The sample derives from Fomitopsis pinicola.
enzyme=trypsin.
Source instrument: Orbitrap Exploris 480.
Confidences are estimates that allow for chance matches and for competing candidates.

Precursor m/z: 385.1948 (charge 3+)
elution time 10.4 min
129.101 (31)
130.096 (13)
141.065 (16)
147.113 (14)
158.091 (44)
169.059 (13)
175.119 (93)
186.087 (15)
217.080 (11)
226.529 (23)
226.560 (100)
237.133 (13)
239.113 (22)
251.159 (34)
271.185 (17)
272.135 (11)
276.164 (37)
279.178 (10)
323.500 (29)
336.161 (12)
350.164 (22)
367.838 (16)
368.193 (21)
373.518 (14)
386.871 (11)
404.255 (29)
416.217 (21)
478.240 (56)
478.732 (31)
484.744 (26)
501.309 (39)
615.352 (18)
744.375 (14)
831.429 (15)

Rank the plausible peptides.
ANHSENPKTR (very strong)

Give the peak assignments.
a2	158.091
b2-NH3	169.059
y1	175.119
b2	186.087
int SE	217.080
y4++	251.159
y2	276.164
y8+++	323.500
y3	404.255
y7++	416.217
y8++	484.744
y4	501.309
y5	615.352
y7	831.429